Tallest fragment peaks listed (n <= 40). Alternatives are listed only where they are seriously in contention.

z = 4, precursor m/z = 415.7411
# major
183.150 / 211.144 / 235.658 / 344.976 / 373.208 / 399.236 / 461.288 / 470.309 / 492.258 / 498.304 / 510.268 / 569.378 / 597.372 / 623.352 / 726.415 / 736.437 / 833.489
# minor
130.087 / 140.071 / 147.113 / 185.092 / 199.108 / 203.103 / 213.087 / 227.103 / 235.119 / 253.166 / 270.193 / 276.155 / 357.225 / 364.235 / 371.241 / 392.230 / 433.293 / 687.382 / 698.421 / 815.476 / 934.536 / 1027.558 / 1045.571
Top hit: LREVVETPLLHPEK
ID confidence: 99%
Mods: none
Elemental formula: C75H126N20O22
Theoretical neutral mass: 1658.9356 Da
Bond coverage: 12 of 13
Measured neutral mass: 1658.935 Da
Fragment annotation: {"y1-NH3": 130.087, "y1": 147.113, "internal PL-CO": 183.150, "internal TP": 199.108, "internal PL": 211.144, "internal PE": 227.103, "internal HP": 235.119, "b2-NH3": 253.166, "b2": 270.193, "y2": 276.155, "internal LLH": 364.235, "a3": 371.241, "y3": 373.208, "b3": 399.236, "internal PLLH": 461.288, "a4": 470.309, "y4-H2O": 492.258, "b4": 498.304, "y4": 510.268, "a5": 569.378, "b5": 597.372, "y5": 623.352, "internal PLLHPE": 687.382, "a6": 698.421, "b6": 726.415, "y6": 736.437, "y7-H2O": 815.476, "y7": 833.489, "y8": 934.536, "y9-H2O": 1045.571}

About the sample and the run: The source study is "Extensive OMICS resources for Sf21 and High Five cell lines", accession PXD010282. Species in the dataset: Spodoptera frugiperda and Trichoplusia ni. Conditions of this sample: strain: High Five; material: cells; extract: tryptic peptides, high pH reversed-phase prefractionated; method: MaxQuant Andromeda peak list, HCD FTMS. The proteins were cleaved with trypsin. The peak lists were processed by MaxQuant, which moves fragments of known charge to their 1+ m/z.